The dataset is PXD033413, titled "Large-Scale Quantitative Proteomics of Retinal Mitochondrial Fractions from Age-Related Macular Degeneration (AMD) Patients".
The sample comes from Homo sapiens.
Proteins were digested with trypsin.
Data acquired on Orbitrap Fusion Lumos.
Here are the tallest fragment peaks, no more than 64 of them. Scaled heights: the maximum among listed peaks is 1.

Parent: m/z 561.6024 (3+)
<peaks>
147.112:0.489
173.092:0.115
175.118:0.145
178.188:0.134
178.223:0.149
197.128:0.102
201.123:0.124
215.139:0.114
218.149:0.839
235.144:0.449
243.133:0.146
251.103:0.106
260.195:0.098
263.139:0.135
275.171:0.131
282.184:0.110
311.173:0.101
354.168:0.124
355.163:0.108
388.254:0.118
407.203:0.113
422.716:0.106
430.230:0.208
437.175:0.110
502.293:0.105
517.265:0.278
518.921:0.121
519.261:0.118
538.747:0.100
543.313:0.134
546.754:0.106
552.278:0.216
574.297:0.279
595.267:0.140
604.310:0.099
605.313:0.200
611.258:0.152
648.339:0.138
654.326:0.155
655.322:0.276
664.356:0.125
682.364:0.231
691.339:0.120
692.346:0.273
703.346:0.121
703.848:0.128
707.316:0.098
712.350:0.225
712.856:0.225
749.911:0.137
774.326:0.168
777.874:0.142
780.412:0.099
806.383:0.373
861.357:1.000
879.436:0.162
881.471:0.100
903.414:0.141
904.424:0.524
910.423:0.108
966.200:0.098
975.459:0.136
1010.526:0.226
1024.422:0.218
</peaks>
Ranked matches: {"AGMEFHEELHNLGAK": "99%"}
Mods: none
Elemental formula: C73H111N21O23S
Calculated monoisotopic mass: 1681.7882 Da
Error: -1.7 ppm
Intensity explained: 29%
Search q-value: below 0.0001
Protein's organism: Homo sapiens
Observed mass: 1681.785 Da
Order not shown by the fragments: E4-F5, E7-H10
Marked peaks: y1 at 147.112; y2 at 218.149; y3 at 275.171; y4 at 388.254; y5 at 502.293; y9 at 1010.526; y10++ at 574.297; y12++ at 712.350; y13++ at 777.874; y14++ at 806.383; y2-NH3 at 201.123; y12-H2O++ at 703.346; y12-H2O++ 13C at 703.848; y12++ 13C at 712.856